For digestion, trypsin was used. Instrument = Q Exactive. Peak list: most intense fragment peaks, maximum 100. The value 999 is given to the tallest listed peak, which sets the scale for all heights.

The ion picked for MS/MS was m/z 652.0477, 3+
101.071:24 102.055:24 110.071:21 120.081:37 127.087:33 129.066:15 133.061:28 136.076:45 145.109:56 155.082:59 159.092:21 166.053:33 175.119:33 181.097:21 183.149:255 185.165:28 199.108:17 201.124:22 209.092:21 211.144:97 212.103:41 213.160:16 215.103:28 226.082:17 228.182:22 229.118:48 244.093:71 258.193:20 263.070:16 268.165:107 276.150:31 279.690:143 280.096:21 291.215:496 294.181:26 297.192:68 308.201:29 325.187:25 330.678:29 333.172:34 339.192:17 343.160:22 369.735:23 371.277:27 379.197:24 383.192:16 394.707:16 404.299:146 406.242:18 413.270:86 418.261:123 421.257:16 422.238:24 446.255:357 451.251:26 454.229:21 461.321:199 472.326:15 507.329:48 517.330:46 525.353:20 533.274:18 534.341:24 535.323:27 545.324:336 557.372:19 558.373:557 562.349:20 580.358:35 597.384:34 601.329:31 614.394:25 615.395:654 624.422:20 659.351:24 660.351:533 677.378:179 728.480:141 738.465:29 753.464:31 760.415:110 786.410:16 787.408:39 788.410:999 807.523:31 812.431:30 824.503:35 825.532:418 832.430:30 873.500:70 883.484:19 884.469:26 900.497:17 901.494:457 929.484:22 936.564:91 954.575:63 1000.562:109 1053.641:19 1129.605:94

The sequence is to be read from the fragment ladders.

With a charge of 3+, the precursor at m/z 652.0477 amounts to 1953.121 Da as a neutral molecule.

Reading the y ions from the C-terminus, with water plus a proton (19.018) as the start:
y1 291.215: +272.197 = K(+144.10)
y2 404.299: +113.084 = L/I
y3 461.321: +57.022 = G
y4 558.373: +97.052 = P
y5 615.395: +57.022 = G
y6 728.480: +113.085 = L/I
y7 825.532: +97.052 = P
y8 954.575: +129.043 = E
y9 1053.641: +99.066 = V
Going from the last y ion to the whole peptide (MH+): 900.49 = an unread stretch

Reading from the N-terminal end, the b series starts at a proton (1.007):
b1 276.150: +275.143 = M with the terminal +144.10
b2 333.172: +57.022 = G
b3 446.255: +113.083 = L/I
b4 545.324: +99.069 = V
b5 660.351: +115.027 = D
b6 788.410: +128.059 = Q
b7 901.494: +113.084 = L/I
b8 1000.562: +99.068 = V
b9 1129.605: +129.043 = E

Answer: the peptide is (itraq4)-MGLVDQLVEPLGPGIK(itraq4), with calculated mass 1953.121 Da. The ladders do not distinguish L from I.

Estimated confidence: near certain
Ions assigned: 101.07: imm Q; 102.06: imm E; 127.09: int GP-CO; 145.11: cleaved tag; 155.08: int GP; 183.15: int PL-CO; 185.17: int LV-CO; 201.12: int VE-CO; 211.14: int PL; 212.10: int GPG; 213.16: int LV; 215.10: int VD; 229.12: int VE; 244.09: int DQ; 268.17: int PLG; 276.15: b_1; 279.69: y_4^2; 291.22: y_1; 308.20: y_5^2; 325.19: int LGPG; 333.17: b_2; 343.16: int VDQ; 404.30: y_2; 413.27: y_7^2; 418.26: a_3; 422.24: int PLGPG; 446.26: b_3; 461.32: y_3; 517.33: a_4; 535.32: int PLGPGI; 545.32: b_4; 558.37: y_4; 615.40: y_5; 660.35: b_5; 728.48: y_6; 760.42: a_6; 788.41: b_6; 825.53: y_7; 873.50: a_7; 883.48: b_7-H2O; 884.47: b_7-NH3; 901.49: b_7; 936.56: y_8-H2O; 954.58: y_8; 1000.56: b_8; 1053.64: y_9; 1129.61: b_9